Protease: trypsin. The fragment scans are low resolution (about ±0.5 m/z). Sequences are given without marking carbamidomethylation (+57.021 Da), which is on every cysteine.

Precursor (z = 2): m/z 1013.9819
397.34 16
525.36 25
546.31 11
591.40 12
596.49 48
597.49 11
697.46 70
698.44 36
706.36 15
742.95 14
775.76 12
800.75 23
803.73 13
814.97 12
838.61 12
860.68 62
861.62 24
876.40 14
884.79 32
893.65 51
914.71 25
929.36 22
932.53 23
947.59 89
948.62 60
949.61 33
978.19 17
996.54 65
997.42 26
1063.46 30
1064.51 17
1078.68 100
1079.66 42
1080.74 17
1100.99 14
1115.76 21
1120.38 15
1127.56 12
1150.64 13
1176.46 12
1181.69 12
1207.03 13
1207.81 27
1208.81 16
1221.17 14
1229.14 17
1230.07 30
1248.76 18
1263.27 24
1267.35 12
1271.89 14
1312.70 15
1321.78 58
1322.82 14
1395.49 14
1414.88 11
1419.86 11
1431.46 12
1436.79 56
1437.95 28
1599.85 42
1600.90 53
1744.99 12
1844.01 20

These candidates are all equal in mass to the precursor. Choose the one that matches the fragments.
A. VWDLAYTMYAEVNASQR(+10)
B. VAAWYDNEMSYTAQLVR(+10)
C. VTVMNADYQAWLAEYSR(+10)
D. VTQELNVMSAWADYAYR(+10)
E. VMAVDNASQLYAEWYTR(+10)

Candidate B. Count of matched b and y ions: 1 for A, 19 for B, 1 for C, 1 for D and 1 for E.

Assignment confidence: secure
Ion assignments: 397.34 = y3 | 525.36 = y4 | 596.49 = y5 | 697.46 = y6 | 860.68 = y7 | 947.59 = y8 | 1078.68 = y9 | 1207.81 = y10 | 1321.78 = y11 | 1436.79 = y12 | 1599.85 = y13 | 800.75 = y13^2+ | 893.65 = y14^2+ | 591.40 = b5 | 706.36 = b6 | 932.53 = b8-NH3 | 1150.64 = b10-NH3 | 1312.70 = b11-H2O | 597.49 = y5 isotope | 698.44 = y6 isotope | 861.62 = y7 isotope | 948.62 = y8 isotope | 1079.66 = y9 isotope | 1208.81 = y10 isotope | 1322.82 = y11 isotope | 1437.95 = y12 isotope